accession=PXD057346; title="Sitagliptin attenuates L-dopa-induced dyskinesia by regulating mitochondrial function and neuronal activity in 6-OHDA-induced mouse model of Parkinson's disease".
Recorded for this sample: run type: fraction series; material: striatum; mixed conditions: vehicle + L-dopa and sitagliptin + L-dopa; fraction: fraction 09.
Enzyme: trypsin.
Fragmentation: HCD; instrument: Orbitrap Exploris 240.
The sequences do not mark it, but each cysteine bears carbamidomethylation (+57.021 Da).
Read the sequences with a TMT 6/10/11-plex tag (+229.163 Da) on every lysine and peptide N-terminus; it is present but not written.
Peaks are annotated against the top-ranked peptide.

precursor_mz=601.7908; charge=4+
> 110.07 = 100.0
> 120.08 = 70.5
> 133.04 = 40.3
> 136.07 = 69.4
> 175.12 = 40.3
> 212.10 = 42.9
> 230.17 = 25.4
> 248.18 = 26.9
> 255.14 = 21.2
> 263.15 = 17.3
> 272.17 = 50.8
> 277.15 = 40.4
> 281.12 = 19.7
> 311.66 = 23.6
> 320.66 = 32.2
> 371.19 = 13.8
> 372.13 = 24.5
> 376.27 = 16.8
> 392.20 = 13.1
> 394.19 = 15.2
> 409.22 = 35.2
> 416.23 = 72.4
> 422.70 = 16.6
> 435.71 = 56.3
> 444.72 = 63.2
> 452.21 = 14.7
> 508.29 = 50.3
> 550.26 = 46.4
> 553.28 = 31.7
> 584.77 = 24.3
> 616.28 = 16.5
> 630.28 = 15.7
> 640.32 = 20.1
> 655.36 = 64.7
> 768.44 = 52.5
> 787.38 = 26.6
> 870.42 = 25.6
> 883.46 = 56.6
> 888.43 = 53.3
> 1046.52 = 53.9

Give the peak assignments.
y1 175.12
y2 272.17
y3 409.22
y4 508.29
y5 655.36
y6 768.44
y7 883.46
y8 1046.52
b2 416.23
b3 553.28
b3++ 277.15
b4 640.32
b4++ 320.66
b5 787.38
b5++ 394.19
b6 888.43
b6++ 444.72
b8++ 550.26
b9++ 630.28
y2-NH3 255.14
y3-NH3 392.20
b4-H2O++ 311.66
b6-H2O 870.42
b6-H2O++ 435.71
internal PN 212.10
internal PNC 372.13
imm. H 110.07
imm. F 120.08
imm. C(cam) 133.04
imm. Y 136.07
tag ion 230.17

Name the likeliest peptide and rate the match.
AN[Deamidated]HSFTPNCVYDLFVHPR (high, 98%)

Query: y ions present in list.
y1, y2, y3, y4, y5, y6, y7 and y8.

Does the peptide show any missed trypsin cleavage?
None were missed.

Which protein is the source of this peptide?
Histone-lysine N-methyltransferase SETD7 (Setd7, Q8VHL1), residues 295 to 312.